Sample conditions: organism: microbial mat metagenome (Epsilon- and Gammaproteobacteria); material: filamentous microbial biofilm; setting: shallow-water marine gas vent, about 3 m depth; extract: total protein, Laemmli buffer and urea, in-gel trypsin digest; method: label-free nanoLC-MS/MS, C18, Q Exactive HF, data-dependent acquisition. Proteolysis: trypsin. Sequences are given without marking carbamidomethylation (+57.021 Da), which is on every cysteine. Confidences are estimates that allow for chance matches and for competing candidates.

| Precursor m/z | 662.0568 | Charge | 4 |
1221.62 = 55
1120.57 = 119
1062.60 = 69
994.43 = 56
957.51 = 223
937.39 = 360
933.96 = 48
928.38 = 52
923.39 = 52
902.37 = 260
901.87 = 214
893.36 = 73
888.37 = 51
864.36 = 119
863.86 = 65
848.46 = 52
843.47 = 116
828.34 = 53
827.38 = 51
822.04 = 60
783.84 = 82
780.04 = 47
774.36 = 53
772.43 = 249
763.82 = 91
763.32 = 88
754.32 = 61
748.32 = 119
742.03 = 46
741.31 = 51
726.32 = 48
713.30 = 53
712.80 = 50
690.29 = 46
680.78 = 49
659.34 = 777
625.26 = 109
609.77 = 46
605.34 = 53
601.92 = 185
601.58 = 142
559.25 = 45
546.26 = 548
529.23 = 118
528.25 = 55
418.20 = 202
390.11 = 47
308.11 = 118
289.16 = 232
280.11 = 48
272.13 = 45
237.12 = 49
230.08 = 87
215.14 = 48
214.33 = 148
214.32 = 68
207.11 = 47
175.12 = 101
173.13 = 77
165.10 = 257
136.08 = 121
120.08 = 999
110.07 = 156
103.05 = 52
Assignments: 175.12 -> y1, 289.16 -> y2, 418.20 -> y3, 546.26 -> y4, 659.34 -> y5, 772.43 -> y6, 843.47 -> y7, 957.51 -> y8, 1120.57 -> y9, 1221.62 -> y10, 933.96 -> y15^2+, 780.04 -> y19^3+, 308.11 -> b2, 712.80 -> b11^2+, 763.32 -> b12^2+, 901.87 -> b14^2+, 601.58 -> b14^3+, 937.39 -> b15^2+, 625.26 -> b15^3+, 272.13 -> y2-NH3, 528.25 -> y4-H2O, 529.23 -> y4-NH3, 754.32 -> b12-H2O^2+, 893.36 -> b14-NH3^2+, 928.38 -> b15-H2O^2+, 280.11 -> a2, 230.08 -> int(S[+27.9949]N), 390.11 -> int(CS[+27.9949]N), 110.07 -> imm H, 120.08 -> imm F, 136.08 -> imm Y, 601.92 -> b14^3+ 13C, 713.30 -> b11^2+ 13C, 763.82 -> b12^2+ 13C, 902.37 -> b14^2+ 13C
Likeliest peptide: FCS[+27.9949]NLEHELEHTYNALLQENR
Posterior probability: 80%
Precursor neutral mass: 2644.198 Da